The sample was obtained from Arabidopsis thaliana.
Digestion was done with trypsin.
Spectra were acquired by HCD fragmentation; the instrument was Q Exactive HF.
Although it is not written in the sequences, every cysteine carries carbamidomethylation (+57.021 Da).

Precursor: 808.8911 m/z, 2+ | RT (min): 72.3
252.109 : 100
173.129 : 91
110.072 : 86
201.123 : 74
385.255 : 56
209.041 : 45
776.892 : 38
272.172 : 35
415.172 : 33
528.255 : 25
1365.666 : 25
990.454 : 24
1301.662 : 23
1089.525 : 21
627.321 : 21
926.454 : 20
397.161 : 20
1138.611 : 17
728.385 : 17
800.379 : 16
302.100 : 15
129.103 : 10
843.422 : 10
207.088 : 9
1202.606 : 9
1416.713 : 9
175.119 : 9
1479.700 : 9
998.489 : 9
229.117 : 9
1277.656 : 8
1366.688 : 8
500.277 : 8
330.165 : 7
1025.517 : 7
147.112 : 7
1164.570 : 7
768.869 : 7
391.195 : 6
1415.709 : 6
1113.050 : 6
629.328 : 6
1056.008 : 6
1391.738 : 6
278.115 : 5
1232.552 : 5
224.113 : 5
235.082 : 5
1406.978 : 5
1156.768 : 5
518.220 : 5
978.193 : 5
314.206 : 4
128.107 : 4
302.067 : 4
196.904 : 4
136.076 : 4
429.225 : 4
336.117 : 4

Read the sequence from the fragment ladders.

In neutral form, the 2+ precursor at m/z 808.8911 has a mass of 1615.768 Da.

From the C-terminus, the y series, with water plus one proton (19.018) as its origin:
y1 175.119: +156.101 = R
y2 272.172: +97.053 = P
y3 385.255: +113.083 = L/I
y4 500.277: +115.022 = D
y5 629.328: +129.051 = E
y6 728.385: +99.057 = V
y7 843.422: +115.037 = D
y8 990.454: +147.032 = M(+15.99)
y9 1089.525: +99.071 = V
y10 1202.606: +113.081 = L/I
y11 1365.666: +163.060 = Y
y12 1479.700: +114.034 = N
Last y -> MH+ (whole peptide): 137.07 = H

The b ladder begins at 1.007 (a proton) and is read from the N-terminus:
b2 252.109: +251.102 = possibly H + N (order not shown)
b3 415.172: +163.063 = Y
b4 528.255: +113.083 = L/I
b5 627.321: +99.066 = V

The peptide assignment is HNYLVM[+15.9949]DVEDIPR, for which the calculated mass is 1615.766 Da. Caveat: nothing in these steps tells L from I.

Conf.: near certain, 99%
Peak annotations: 175.12 (y1+); 272.17 (y2+); 385.26 (y3+); 500.28 (y4+); 629.33 (y5+); 728.39 (y6+); 843.42 (y7+); 990.45 (y8+); 1089.53 (y9+); 1202.61 (y10+); 1365.67 (y11+); 1479.70 (y12+); 252.11 (b2+); 415.17 (b3+); 528.26 (b4+); 627.32 (b5+); 926.45 (y8-CH4SO+); 1138.61 (y10-CH4SO+); 1415.71 (y12-CH4SO+); 235.08 (b2-NH3+); 397.16 (b3-H2O+); 224.11 (a2+); 776.89 (prec-CH4SO++); 800.38 (prec-NH3++); 201.12 (internal-VE-CO); 229.12 (internal-VE); 278.12 (internal-NY); 391.20 (internal-NYL); 110.07 (imm. H); 136.08 (imm. Y); 1416.71 (y12-CH4SO+ isotope)